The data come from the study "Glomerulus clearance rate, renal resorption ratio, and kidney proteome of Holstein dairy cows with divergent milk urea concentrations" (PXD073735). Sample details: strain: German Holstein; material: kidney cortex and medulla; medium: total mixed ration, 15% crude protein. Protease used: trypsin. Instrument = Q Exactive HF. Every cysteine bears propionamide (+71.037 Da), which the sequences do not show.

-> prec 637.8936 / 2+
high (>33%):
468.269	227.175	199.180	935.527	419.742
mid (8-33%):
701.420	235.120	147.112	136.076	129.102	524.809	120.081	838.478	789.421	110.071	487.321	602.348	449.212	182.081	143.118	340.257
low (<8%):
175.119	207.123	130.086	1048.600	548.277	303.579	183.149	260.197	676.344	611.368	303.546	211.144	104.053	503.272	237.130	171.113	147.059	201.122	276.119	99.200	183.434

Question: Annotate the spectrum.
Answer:
y(1)+ +K 147.112
y(2)+ +L 260.197
y(4)+ +VQ 487.321
y(5)+ +D 602.348
y(6)+ +V 701.420
y(7)+ +H 838.478
y(7)++ 419.742
y(8)+ +P 935.527
y(8)++ 468.269
y(9)+ +L 1048.600
y(9)++ 524.809
b(2)+ +LI 227.175
b(3)+ +L 340.257
y(1)-H2O+ 129.102
y(1)-NH3+ 130.086
a(2)+ 199.180
internal-LP-CO 183.149
internal-PH-CO 207.123
internal-LP 211.144
internal-PH 235.120
internal-PHVD 449.212
internal-PHVDVQ 676.344
Imm-H 110.071

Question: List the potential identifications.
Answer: LILPHVDVQLK (firm, 99%)

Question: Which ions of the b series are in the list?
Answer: b2 and b3.

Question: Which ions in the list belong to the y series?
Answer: y1, y2, y4, y5, y6, y7, y8 and y9.

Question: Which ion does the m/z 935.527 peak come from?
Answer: For m/z 935.527, the assignment is y(8)+: the last 8 residues (PHVDVQLK), charge 1+.

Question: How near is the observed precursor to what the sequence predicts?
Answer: Theoretical m/z = 637.8952, thus error = -2.5 ppm.